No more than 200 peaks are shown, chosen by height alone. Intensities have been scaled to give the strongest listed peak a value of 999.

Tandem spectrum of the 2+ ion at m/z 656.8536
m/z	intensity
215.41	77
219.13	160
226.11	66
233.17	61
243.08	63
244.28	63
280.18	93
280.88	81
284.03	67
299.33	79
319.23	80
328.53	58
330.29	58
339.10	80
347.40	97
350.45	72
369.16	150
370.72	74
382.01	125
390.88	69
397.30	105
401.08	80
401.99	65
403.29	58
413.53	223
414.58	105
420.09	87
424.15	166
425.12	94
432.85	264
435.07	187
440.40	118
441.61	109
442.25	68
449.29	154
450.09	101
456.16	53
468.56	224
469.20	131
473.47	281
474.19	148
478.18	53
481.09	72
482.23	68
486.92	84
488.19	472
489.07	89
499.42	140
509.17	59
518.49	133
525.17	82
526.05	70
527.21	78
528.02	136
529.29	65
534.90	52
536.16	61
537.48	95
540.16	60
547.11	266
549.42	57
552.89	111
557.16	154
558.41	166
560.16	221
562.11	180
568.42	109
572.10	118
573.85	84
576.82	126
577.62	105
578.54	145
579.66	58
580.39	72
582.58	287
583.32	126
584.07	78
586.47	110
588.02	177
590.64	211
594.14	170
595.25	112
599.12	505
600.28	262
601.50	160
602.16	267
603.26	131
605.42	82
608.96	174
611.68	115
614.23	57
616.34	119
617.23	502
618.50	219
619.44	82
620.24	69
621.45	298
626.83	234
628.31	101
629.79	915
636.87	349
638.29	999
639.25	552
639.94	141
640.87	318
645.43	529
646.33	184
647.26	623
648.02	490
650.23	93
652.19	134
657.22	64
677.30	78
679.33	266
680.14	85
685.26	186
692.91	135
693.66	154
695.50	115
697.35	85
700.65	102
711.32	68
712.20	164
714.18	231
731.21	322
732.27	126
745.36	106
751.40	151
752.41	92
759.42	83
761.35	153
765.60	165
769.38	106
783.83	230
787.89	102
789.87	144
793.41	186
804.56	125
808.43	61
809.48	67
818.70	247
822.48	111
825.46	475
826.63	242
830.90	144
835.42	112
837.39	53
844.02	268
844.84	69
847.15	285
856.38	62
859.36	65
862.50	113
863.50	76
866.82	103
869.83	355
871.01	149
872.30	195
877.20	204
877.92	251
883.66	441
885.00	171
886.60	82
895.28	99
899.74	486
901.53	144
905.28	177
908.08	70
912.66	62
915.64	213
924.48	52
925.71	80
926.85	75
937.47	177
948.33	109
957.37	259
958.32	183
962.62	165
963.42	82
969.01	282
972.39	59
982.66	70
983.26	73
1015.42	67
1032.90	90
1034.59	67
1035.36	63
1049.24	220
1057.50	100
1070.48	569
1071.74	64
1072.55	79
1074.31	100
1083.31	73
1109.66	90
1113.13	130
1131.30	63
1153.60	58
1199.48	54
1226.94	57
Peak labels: 488.19 -> y4 | 957.37 -> y8 | 1070.48 -> y9 +I | 1199.48 -> y10 +E | 243.08 -> b2 +IE | 469.20 -> b4 +II | 583.32 -> b5 +N | 825.46 -> b7 +EL | 808.43 -> b7-NH3 | 1034.59 -> b9-NH3 | 712.20 -> b6 or y6-H2O | 489.07 -> y4 iso1 | 826.63 -> b7 iso1 | 958.32 -> y8 iso1
Likeliest peptide: IEIINELPEDK [90%]
Modified residues: none
Elemental formula: C58H97N13O21
Monoisotopic mass: 1311.6922 Da
Precursor mass error: +0.3 ppm
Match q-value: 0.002
Taxon: Ceratopteris richardii
Stretches of unproven order: E6-L7, P8-K11

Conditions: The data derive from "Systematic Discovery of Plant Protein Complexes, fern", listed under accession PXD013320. Source organism: Ceratopteris richardii. Experimental condition: run type: fraction series; material: frond extract; extract: native extract, size exclusion chromatography. The peptides come from proteins digested with trypsin. Tandem mass spectra were obtained on Orbitrap Fusion. Fragment tolerance: 0.5 m/z.